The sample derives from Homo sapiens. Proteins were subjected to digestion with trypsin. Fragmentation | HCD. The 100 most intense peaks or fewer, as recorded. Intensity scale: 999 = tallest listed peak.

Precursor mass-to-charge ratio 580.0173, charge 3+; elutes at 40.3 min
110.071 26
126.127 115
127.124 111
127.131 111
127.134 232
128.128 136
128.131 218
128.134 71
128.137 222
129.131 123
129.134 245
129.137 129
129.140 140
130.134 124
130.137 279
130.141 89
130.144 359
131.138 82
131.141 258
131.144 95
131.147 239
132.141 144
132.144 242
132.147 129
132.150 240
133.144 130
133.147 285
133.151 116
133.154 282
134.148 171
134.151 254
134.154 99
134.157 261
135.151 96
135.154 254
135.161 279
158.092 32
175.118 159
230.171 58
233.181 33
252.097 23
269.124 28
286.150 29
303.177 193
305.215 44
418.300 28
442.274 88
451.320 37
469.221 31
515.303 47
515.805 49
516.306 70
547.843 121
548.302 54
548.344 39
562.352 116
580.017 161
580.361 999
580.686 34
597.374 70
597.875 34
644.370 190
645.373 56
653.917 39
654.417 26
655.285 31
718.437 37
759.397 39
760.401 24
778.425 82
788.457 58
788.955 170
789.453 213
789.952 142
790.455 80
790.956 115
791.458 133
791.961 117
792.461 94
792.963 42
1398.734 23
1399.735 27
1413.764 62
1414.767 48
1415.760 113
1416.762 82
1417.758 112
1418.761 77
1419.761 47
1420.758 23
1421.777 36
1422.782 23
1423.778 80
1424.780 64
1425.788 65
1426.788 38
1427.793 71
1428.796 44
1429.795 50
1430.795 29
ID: [+304.2071]-LK[+304.2071]EDVLEQR
Match probability: 0.99
Competing matches: none
Mods: a TMTpro tag on the N-terminus and a TMTpro tag on K2
Formula: C64[13C]14H134N16[15N]4O23
Share of listed intensity explained: 65%
Backbone bonds with an ion: 7 of 8
Protein: U3 small nucleolar RNA-interacting protein 2 (RRP9, O43818)
Protein's organism: Homo sapiens
Measured neutral mass: 1737.030 Da
Order taken from the database: K2-E3
Ions assigned: 130.144 = tag reporter; 133.147 = tag reporter; 133.154 = tag reporter; 135.161 = tag reporter; 130.137 = tag reporter; 134.157 = tag reporter; 131.141 = tag reporter; 134.151 = tag reporter; 135.154 = tag reporter; 129.134 = tag reporter; 132.144 = tag reporter; 132.150 = tag reporter; 131.147 = tag reporter; 127.134 = tag reporter; 128.137 = tag reporter; 128.131 = tag reporter; 303.177 = y2; 644.370 = y5; 134.148 = tag reporter; 580.017 = prec^3+; 175.118 = y1; 132.141 = tag reporter; 129.140 = tag reporter; 128.128 = tag reporter; 133.144 = tag reporter; 129.137 = tag reporter; 132.147 = tag reporter; 130.134 = tag reporter; 129.131 = tag reporter; 547.843 = b4^2+; 133.151 = tag reporter; 126.127 = tag reporter; 127.131 = tag reporter; 127.124 = tag reporter; 134.154 = tag reporter; 135.151 = tag reporter; 131.144 = tag reporter; 130.141 = tag reporter; 131.138 = tag reporter; 128.134 = tag reporter; 597.374 = b5^2+; 645.373 = y5 M+1; 305.215 = intact tag; 759.397 = y6; 653.917 = b6^2+; 548.344 = b4^2+ M+1; 718.437 = b7^2+; 597.875 = b5^2+ M+1; 158.092 = y1-NH3; 286.150 = y2-NH3; 418.300 = b1; 654.417 = b6^2+ M+1; 760.401 = y6 M+1